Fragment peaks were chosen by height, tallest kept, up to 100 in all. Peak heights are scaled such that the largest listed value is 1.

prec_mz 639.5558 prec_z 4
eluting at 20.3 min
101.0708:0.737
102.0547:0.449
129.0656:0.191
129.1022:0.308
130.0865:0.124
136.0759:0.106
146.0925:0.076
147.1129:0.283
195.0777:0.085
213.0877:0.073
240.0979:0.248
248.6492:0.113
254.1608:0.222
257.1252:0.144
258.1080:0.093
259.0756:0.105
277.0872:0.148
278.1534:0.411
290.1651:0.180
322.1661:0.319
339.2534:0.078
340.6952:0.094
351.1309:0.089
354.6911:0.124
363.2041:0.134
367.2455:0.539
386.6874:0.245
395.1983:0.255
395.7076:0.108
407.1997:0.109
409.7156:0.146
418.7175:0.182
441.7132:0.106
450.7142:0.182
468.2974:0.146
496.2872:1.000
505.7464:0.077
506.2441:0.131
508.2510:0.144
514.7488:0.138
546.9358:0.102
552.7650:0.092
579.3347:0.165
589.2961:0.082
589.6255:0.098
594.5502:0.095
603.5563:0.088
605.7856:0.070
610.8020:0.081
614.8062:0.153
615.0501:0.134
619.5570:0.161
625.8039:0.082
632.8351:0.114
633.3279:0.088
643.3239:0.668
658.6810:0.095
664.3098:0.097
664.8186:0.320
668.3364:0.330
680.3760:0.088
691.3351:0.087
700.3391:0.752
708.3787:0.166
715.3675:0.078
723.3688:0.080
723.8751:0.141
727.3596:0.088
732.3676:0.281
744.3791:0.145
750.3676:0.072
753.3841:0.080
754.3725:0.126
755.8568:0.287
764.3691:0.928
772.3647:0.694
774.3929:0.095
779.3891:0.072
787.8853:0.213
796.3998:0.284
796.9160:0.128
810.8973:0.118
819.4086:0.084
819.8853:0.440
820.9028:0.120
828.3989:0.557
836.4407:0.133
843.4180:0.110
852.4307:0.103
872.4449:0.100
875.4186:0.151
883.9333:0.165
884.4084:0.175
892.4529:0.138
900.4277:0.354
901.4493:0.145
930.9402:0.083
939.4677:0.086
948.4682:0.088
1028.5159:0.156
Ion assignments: 101.07 Imm-Q; 102.05 Imm-E; 129.10 y1-H2O; 130.09 y1-NH3; 136.08 Imm-Y; 147.11 y1; 240.10 int. EQ-H2O; 248.65 b4^2+; 254.16 b2; 257.13 int. QQ; 258.11 int. EQ; 259.08 int. EM(ox)-H2O; 277.09 int. EM(ox); 278.15 y2; 322.17 b5^2+; 339.25 a3; 367.25 b3; 386.69 b6^2+; 407.20 y3; 441.71 b7-H2O^2+; 450.71 b7^2+; 496.29 b4; 505.75 b8-H2O^2+; 508.25 y4; 514.75 b8^2+; 605.79 b10-NH3^2+; 643.32 b5; 664.82 y10^2+; 668.34 y11-CH4SO^2+; 691.34 y11-H2O^2+; 700.34 y11^2+; 732.37 y12-CH4SO^2+; 755.86 y12-NH3^2+; 764.37 y12^2+; 772.36 b6; 796.40 y13-CH4SO^2+; 819.89 y13-NH3^2+; 828.40 y13^2+; 900.43 b7
Top hit: RPLEM(ox)EQQQAYRPEM(ox)KTEMK (99%)
Formula: C106H175N31O36S3
Precursor error: -1.5 ppm
Cleavages seen: 13 of 19
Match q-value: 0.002
Protein match: Heterogeneous nuclear ribonucleoprotein U-like protein 1 (HNRNPUL1, Q9BUJ2)
Taxon: Homo sapiens

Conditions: The origin of the sample is Homo sapiens. Sample details: strain: HEK293; material: immunoprecipitated FLAG-DVL3 gel band from cells; genotype: FLAG-DVL3 overexpression; extract: TiO2 phosphopeptide enrichment; method: nanoLC-MS/MS DDA HCD, 65 min gradient. The proteins underwent trypsin digestion. Dissociation method: HCD.